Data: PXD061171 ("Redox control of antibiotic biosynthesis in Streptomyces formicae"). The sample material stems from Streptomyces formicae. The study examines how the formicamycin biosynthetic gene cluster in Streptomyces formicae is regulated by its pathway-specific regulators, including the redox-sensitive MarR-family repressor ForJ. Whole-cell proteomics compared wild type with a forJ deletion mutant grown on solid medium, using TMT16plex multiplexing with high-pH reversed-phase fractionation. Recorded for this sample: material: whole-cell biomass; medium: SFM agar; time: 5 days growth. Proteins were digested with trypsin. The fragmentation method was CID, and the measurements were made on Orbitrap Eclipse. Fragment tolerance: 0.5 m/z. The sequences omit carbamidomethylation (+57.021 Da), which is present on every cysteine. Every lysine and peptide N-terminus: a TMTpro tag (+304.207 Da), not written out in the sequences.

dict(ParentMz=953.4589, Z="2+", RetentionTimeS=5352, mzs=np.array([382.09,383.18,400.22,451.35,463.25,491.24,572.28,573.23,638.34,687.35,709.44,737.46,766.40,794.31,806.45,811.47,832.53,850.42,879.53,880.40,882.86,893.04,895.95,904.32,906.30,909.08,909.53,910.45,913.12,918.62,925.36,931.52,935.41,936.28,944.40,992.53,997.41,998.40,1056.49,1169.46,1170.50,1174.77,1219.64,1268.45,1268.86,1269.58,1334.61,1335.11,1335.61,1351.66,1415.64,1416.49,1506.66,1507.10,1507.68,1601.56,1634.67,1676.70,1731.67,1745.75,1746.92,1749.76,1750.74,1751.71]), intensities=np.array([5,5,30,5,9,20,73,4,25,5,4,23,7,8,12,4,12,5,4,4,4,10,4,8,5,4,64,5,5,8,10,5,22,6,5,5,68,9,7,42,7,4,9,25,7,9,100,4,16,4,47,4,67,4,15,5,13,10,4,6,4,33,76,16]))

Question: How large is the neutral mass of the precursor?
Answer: The calculation (m/z − 1.00728) × 2 returns 1904.903 Da.

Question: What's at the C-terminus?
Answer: Arginine, R.

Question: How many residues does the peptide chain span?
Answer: It contains 13 residues.

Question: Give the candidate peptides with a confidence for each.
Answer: WFVGDFYDGDQPR - very high, 99%

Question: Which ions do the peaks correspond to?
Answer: {"b8": 1334.61, "y5": 572.28, "y8": 997.41, "b10": 1506.66, "b5": 909.53, "y12": 1415.64, "y10": 1169.46, "y3": 400.22, "b2": 638.34, "y11": 1268.45, "b3": 737.46, "b1": 491.24, "b11": 1634.67, "y8+i": 998.40, "a1": 463.25, "b7": 1219.64, "b4": 794.31, "b6": 1056.49, "a4": 766.40, "y10+i": 1170.50, "b5+i": 910.45, "y3-NH3": 383.18, "prec-H2O^2": 944.40, "y6": 687.35, "y7": 850.42, "y12+i": 1416.49, "a3": 709.44, "y5+i": 573.23, "b12": 1731.67}

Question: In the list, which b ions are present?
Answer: b1, b2, b3, b4, b5, b6, b7, b8, b10, b11 and b12.